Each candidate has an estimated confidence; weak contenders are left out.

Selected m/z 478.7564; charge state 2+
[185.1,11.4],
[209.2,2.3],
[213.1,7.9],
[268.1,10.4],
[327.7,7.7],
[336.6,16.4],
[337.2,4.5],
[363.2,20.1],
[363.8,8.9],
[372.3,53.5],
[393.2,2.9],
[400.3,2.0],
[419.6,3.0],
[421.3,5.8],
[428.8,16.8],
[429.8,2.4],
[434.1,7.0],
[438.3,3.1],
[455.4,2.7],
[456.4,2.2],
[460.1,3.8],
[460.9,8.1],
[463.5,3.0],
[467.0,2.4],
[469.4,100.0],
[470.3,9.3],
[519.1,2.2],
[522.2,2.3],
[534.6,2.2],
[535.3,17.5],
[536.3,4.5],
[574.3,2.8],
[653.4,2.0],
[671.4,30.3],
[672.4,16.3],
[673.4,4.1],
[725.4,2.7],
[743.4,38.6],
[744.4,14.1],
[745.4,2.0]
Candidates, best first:
1. [+27.9949]-EKPPSSGVK (fairly high, 85%)
Mods: formylation on the N-terminus | Monoisotopic mass: 955.4975 Da | Mass error: +0.8 ppm | Matched intensity: 39% | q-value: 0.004 | From protein: Elongin-A (ELOA, Q14241) | Protein positions: 291-299
Peak assignments: b2-H2O = 268.1 | y7++ = 336.6 | y8++ = 400.3 | p-H2O++ = 469.4 | y6 = 574.3 | y7-H2O = 653.4 | y7 = 671.4 | y7 13C = 672.4

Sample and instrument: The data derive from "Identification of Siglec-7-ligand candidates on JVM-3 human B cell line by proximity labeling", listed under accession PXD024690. Organism(s): Homo sapiens. Proximity labeling was used to identify Siglec-7 counterreceptor proteins on the chronic lymphocytic leukemia B cell line JVM-3. Cells were labeled with peroxidase-complexed wild-type Siglec-7-Fc or the binding-deficient Siglec-7(R124A)-Fc control, and biotinylated proteins were captured and identified by LC-MS/MS. Experimental condition: strain: JVM-3; material: cells; treatment: Siglec-7(R124A)-Fc binding-deficient control bait; extract: streptavidin pull-down of proximity-biotinylated proteins. Proteins were digested with trypsin. For these measurements the instrument was LTQ Orbitrap Elite and fragmentation was done by CID. Fragment m/z values are accurate only to about 0.5.